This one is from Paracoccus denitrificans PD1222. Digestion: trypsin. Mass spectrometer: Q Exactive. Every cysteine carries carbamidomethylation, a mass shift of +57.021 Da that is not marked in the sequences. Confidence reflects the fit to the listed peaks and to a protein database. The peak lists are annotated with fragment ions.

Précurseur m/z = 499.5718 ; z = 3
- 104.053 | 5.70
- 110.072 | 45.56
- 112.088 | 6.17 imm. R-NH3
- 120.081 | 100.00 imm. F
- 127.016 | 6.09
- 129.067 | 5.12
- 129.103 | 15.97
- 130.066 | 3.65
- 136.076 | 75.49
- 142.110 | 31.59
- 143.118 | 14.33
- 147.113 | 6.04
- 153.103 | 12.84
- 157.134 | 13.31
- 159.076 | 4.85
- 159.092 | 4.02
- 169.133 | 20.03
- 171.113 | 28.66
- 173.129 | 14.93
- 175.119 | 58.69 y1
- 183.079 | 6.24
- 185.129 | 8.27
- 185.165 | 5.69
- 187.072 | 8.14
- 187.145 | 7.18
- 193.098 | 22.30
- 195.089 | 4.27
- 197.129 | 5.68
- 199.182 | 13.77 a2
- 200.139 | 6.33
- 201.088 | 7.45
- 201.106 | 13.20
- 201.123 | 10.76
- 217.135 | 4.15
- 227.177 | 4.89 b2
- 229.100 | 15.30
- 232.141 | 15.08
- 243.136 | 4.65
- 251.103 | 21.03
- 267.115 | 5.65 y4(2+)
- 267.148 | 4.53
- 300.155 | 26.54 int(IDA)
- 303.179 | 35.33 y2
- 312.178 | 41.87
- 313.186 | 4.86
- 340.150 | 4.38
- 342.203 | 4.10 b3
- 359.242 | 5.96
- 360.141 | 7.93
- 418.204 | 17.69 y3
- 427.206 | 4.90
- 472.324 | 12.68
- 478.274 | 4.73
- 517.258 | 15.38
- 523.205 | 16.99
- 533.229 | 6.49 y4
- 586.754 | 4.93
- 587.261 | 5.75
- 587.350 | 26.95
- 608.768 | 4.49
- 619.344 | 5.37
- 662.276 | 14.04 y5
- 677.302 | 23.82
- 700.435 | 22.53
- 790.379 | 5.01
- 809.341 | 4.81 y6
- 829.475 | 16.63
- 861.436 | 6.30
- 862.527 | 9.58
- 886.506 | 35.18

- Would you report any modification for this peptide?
  No, none to report.

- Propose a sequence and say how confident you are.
  LIDAQFFEDDQR
Estimated probability: 99%

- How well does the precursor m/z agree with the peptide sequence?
  Using the theoretical m/z of 499.5721, one obtains an error of -0.5 ppm.

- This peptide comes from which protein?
  Cobyrinic acid a,c-diamide synthase (Pden_0073, A1AY46), residues 56 to 67.